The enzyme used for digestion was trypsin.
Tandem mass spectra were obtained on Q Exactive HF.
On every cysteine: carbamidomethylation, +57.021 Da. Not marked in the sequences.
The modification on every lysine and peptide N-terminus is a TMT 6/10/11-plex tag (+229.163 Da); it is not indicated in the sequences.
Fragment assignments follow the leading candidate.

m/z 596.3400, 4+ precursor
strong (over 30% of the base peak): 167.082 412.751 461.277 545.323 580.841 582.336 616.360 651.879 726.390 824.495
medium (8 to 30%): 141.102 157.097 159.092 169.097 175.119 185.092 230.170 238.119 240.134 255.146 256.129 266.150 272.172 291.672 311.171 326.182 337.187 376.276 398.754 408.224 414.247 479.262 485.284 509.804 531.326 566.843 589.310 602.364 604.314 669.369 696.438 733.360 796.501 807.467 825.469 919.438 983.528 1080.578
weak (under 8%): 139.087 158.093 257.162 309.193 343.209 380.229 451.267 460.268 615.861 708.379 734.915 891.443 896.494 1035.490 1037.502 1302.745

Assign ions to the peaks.
b10++ 580.84
b11++ 616.36
b9++ 545.32
y8+ 726.39
b6+ 824.50
y6+ 582.34
b7++ 461.28
b6++ 412.75
b12++ 651.88
internal PS-H2O 167.08
internal APS-H2O 238.12
y2-NH3+ 255.15
y1+ 175.12
internal PPAA 337.19
y5+ 485.28
internal PPAAA 408.22
a6+ 796.50
internal APS 256.13
intact tag 230.17
internal APA 240.13
internal VG 157.10
y4+ 414.25
y7+ 669.37
internal PS 185.09
internal AP 169.10
b8++ 509.80
y11+ 983.53
y2+ 272.17
y6++ 291.67
internal PPA 266.15
internal APAA 311.17
b6-NH3+ 807.47
y12+ 1080.58
b5+ 696.44
internal AP-CO 141.10
internal PPAAAA 479.26
y3-NH3+ 326.18
y10+ 896.49
b12+ 1302.75
b14-H2O++ 734.92
y8-H2O+ 708.38
y1-NH3+ 158.09
y3+ 343.21

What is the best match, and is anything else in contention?
RAPAAQPPAAAAPSAVGSPAAAPR [99%]
Likely co-fragmented peptide: TGTDEWVR, 2+, precursor 596.81. Ions: y3+ 460.27, y4+ 589.31, b4+ 604.31, b5+ 733.36, b6+ 919.44